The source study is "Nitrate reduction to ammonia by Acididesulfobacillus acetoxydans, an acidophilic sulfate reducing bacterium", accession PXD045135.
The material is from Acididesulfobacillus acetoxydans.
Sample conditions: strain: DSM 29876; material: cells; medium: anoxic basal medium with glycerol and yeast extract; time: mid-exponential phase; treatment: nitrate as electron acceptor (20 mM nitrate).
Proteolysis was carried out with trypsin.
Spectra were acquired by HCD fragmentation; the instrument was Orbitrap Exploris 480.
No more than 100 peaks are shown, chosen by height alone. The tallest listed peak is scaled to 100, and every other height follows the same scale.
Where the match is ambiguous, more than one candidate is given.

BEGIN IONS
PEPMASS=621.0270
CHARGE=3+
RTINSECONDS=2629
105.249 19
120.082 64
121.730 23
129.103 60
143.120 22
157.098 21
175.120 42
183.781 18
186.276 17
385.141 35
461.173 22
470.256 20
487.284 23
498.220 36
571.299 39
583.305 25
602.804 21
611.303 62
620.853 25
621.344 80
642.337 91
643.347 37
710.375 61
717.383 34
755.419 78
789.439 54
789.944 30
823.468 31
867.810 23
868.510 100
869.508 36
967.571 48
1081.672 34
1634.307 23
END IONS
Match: LGIPDGDILVLIATGTHR - strong
Modifications: none | Formula: C83H141N23O25 | Calculated monoisotopic mass: 1860.0469 Da | Mass error: +6.6 ppm | Intensity explained: 47% | Backbone bonds with an ion: 8 of 17 | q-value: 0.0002 | Measured neutral mass: 1860.059 Da | Order not fixed by the main ion series: L1-I3, P4-L9, G15-H17
Ion assignments:
m/z 175.120: y1
m/z 470.256: y4
m/z 571.299: y5
m/z 642.337: y6
m/z 755.419: y7
m/z 868.510: y8
m/z 967.571: y9
m/z 789.439: y15²⁺
m/z 143.120: a2
m/z 385.141: PDGD internal
m/z 498.220: PDGDI internal
m/z 789.944: y15²⁺ isotope
m/z 869.508: y8 isotope